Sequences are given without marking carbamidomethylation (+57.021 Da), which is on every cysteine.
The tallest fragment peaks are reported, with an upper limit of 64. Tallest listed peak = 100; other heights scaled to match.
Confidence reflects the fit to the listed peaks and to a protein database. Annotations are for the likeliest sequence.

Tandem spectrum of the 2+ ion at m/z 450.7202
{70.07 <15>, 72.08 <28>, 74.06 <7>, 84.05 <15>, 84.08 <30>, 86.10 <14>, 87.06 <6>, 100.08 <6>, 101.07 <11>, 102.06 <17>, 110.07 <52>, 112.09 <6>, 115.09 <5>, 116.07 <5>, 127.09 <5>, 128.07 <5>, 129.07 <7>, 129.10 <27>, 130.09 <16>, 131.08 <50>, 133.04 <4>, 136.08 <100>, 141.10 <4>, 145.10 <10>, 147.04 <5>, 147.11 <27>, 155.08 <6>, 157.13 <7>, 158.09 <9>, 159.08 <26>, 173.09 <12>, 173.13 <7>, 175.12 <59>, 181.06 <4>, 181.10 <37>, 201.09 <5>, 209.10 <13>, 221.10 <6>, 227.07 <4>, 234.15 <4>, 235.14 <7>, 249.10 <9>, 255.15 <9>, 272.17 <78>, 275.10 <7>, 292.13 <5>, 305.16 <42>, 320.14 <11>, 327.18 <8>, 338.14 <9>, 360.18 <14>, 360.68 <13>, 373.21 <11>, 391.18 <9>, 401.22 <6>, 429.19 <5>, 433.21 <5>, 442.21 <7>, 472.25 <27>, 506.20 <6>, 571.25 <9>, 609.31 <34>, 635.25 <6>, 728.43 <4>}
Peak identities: 175.12 is y1+ +R, 272.17 is y2+ +P, 401.22 is y3+ +E, 472.25 is y4+ +A, 609.31 is y5+ +H, 305.16 is y5++, 292.13 is b2+ +YQ, 429.19 is b3+ +H, 158.09 is y1-NH3+, 255.15 is y2-NH3+, 360.18 is y6-H2O++, 360.68 is y6-NH3++, 275.10 is b2-NH3+, 442.21 is p-NH3++, 173.09 is internal AE-CO, 201.09 is internal AE, 209.10 is internal HA, 320.14 is internal HAE-H2O, 338.14 is internal HAE, 70.07 is imm(P), 84.05 is imm(E-H2O), 101.07 is imm(Q), 102.06 is imm(E), 110.07 is imm(H), 112.09 is imm(R-NH3), 136.08 is imm(Y)
Suggested sequence: YQHAEPR, 0.99
Monoisotopic mass: 899.4250 Da
Precursor error: +1.0 ppm
Bond coverage: 5 of 6
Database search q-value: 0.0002
Measured neutral mass: 899.426 Da
Order not fixed by the main ion series: Y1-Q2

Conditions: The study's record names Caenorhabditis elegans and Homo sapiens. The study examines how metazoan cells clear proteins made by stop codon readthrough into the 3′UTR, involving the BAG6 chaperone complex and the ribosome collision sensor GCN1. Proteomics covers affinity pull-downs (GFP-Trap interactome and mRNA pull-down of a YFP reporter) from C. elegans and samples from human HEK293 cells. Digested with trypsin. Instrument: Q Exactive HF (fragmentation by HCD).